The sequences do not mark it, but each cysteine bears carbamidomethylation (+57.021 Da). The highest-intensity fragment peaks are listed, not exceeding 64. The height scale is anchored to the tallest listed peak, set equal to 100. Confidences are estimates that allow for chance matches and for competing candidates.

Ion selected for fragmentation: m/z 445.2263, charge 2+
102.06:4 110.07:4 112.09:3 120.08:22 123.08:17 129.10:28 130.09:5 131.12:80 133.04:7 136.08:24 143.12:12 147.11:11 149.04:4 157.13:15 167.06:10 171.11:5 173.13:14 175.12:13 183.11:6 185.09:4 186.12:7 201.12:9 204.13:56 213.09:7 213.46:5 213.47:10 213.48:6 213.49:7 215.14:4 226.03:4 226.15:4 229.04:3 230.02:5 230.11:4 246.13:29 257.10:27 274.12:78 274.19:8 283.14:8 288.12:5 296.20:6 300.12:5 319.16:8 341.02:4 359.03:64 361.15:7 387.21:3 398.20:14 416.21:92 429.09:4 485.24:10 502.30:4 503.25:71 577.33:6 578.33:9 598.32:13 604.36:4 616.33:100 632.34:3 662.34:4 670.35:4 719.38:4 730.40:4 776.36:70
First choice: LCLSPDGK, high
Modified residues: only the fixed ones | Calculated mass: 888.4375 Da | Error: +0.6 ppm | Share of listed intensity explained: 60% | Backbone bonds with an ion: 7 of 7
Fragment annotation:
147.11	y1
204.13	y2
319.16	y3
416.21	y4
503.25	y5
616.33	y6
776.36	y7
274.12	b2
387.21	b3
129.10	y1-H2O
130.09	y1-NH3
186.12	y2-H2O
398.20	y4-H2O
485.24	y5-H2O
598.32	y6-H2O
246.13	a2
173.13	int(LS-CO)
183.11	int(LS-H2O)
185.09	int(SP)
201.12	int(LS)
213.09	int(PD)
300.12	int(SPD)
361.15	int(CLS)
133.04	imm. C(cam)

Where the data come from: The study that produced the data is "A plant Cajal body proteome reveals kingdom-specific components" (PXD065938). Species sampled: Nicotiana benthamiana. The sample: material: leaf; extract: streptavidin-enriched biotinylated proteins; treatment: biotin labelling; method: Q Exactive HF, top7; pooled peak list. Enzyme used for proteolysis: trypsin. Peaks come from MaxQuant's processed lists, in which most multiply charged fragments are given as 1+.